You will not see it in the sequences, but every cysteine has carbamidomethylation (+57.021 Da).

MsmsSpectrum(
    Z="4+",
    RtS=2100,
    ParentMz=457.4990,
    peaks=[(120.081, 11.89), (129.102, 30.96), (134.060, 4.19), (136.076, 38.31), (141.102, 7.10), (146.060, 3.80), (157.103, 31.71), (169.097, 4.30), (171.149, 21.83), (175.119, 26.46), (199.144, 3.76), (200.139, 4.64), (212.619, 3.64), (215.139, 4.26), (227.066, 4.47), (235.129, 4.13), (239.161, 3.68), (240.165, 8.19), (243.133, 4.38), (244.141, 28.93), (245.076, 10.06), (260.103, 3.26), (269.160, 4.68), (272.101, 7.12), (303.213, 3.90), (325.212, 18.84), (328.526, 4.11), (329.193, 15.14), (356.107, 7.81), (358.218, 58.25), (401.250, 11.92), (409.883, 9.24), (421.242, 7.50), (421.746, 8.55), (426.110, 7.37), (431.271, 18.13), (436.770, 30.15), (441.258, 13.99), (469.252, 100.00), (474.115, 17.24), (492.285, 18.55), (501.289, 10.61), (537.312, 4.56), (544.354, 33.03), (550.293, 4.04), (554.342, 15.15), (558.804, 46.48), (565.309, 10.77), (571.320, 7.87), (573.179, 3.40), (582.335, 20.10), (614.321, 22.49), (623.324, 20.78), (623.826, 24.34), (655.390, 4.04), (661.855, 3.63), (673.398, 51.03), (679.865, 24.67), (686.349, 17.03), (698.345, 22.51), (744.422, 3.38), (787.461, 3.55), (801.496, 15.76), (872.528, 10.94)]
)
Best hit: RSPQLEDEAKELQKR, probability 99%
Formula: C76H131N25O27 | Monoisotopic mass: 1825.9646 Da | Precursor mass error: +1.2 ppm | Neutral mass: 1825.967 Da | Order not fixed by the main ion series: R1-S2, P3-Q4
Peak annotations: y1 at 175.119, internal-AK at 200.139, internal-LE-CO at 215.139, internal-ED-H2O at 227.066, b4++ at 235.129, internal-LE at 243.133, b2 at 244.141, internal-ED at 245.076, y2 at 303.213, y6++ at 401.250, y3 at 431.271, y7++ at 436.770, a4 at 441.258, b4 at 469.252, y8-H2O++ at 492.285, y8++ at 501.289, y4 at 544.354, y9-NH3++ at 550.293, a5 at 554.342, y9++ at 558.804, b5-NH3 at 565.309, b5 at 582.335, y10-H2O++ at 614.321, y10++ at 623.324, y10++ isotope at 623.826, y5-H2O at 655.390, y5 at 673.398, y11++ at 679.865, y6 at 801.496, y7 at 872.528

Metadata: The sample was taken from Homo sapiens. The sample was digested using trypsin. Fragmentation type: HCD.